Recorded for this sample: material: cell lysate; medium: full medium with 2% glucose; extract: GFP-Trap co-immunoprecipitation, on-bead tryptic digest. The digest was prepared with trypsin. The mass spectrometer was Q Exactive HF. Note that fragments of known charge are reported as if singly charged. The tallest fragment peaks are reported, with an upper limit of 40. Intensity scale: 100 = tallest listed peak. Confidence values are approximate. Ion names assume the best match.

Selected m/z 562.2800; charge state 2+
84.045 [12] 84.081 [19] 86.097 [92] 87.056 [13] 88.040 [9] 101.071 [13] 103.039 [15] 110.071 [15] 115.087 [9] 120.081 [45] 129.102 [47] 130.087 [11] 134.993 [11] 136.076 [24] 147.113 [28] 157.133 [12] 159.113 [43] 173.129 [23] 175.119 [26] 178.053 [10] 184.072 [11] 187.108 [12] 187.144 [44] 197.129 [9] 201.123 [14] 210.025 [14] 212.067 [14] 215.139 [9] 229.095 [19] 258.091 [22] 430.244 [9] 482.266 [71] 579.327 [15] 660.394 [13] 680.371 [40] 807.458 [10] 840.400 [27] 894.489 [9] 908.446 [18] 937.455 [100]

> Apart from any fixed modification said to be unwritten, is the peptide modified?
Yes. To report: carbamidomethylation on C4.

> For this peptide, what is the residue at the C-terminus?
Arginine [R].

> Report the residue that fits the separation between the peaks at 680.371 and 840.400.
The observed gap, 160.029, agrees with the residue mass of cysteine (C) with carbamidomethylation, 160.031.

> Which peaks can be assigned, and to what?
175.119	y1
579.327	y5
680.371	y6
840.400	y7
937.455	y8
187.108	b2
159.113	a2
173.129	LS-CO internal
197.129	VP internal
201.123	LS internal
258.091	PC(+57.02) internal
86.097	immonium L/I
120.081	immonium F

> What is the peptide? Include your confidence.
SVPC(+57.02)TGFLSR (0.99)